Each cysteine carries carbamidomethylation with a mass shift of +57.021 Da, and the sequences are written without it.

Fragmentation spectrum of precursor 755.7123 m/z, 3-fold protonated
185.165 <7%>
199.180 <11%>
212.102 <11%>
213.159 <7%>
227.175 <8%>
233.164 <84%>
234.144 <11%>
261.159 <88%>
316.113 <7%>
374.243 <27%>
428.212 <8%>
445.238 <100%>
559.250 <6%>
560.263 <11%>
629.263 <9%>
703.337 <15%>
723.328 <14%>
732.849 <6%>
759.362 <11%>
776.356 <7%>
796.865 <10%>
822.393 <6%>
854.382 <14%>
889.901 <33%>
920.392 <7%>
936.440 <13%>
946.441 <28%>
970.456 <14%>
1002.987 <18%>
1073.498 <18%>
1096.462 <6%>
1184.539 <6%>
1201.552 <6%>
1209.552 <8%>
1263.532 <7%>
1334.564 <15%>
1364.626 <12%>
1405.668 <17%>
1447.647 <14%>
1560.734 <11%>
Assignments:
- y2, 234.14
- y4, 445.24
- y5, 560.26
- y6, 723.33
- y7, 822.39
- y8, 936.44
- y9, 1073.50
- y10, 1201.55
- y11, 1364.63
- y13++, 796.87
- y14++, 854.38
- y15++, 889.90
- y16++, 946.44
- y17++, 1002.99
- b2, 261.16
- b3, 374.24
- y4-NH3, 428.21
- y10-NH3, 1184.54
- a2, 233.16
- int. IL-CO, 199.18
- int. PN, 212.10
- int. IL, 227.18
- int. ADE, 316.11
Proposed peptide: LFILADEVYQHNVYDPNSK
Confidence: 0.99
Modifications: none
Molecular formula: C104H153N25O32
Monoisotopic mass: 2264.1113 Da
Mass error: +1.6 ppm
Matched intensity: 76%
From protein: alanine transaminase (NEZAVI_LOCUS8323, A0A9P0HAM7)
Location: 183-201
Organism: Nezara viridula
Measured neutral mass: 2264.115 Da

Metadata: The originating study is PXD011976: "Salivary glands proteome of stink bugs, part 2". The sample comes from Nezara viridula. Conditions of this sample: material: salivary glands; sex and stage: mature female; extract: soluble protein extract, trypsin digest. Protease for the digest: trypsin. The spectra were recorded on Q Exactive Plus.